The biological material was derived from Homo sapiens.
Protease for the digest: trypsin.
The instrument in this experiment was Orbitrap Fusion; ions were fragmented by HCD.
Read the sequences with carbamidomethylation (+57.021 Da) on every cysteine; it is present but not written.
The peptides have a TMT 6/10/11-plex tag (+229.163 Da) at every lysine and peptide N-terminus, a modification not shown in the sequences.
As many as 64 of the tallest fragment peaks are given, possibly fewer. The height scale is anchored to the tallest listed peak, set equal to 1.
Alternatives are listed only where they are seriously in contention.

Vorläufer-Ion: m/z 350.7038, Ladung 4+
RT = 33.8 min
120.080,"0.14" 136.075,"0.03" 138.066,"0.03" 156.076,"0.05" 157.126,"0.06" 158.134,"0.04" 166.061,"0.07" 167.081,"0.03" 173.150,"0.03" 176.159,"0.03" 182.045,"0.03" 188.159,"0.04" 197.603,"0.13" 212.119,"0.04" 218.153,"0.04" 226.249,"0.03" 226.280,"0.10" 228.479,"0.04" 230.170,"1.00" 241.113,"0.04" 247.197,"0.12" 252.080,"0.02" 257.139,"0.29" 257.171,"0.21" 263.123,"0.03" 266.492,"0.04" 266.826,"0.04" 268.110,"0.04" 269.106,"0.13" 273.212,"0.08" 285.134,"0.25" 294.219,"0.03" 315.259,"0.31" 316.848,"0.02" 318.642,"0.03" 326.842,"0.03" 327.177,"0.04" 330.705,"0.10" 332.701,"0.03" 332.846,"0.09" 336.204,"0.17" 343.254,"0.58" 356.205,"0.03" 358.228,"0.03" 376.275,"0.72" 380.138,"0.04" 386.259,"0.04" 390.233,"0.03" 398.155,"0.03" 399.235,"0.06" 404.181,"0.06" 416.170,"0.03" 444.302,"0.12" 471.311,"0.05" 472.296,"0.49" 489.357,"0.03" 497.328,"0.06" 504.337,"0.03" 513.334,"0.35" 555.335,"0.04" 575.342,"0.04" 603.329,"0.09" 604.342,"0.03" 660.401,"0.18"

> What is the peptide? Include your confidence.
LEMHFHK
Assignment confidence: 0.99

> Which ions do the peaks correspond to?
120.08 -> F immonium, 230.17 -> intact tag, 241.11 -> int. MH-CO, 257.14 -> int. HF-CO, 257.17 -> y2++, 266.49 -> y4+++, 266.83 -> y4+++ M+1, 269.11 -> int. MH, 285.13 -> int. HF, 315.26 -> a1, 330.71 -> y3++, 343.25 -> b1, 376.28 -> y1, 399.24 -> y4++, 444.30 -> a2, 472.30 -> b2, 513.33 -> y2, 575.34 -> a3, 660.40 -> y3

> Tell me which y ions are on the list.
y1, y2, y3 and y4.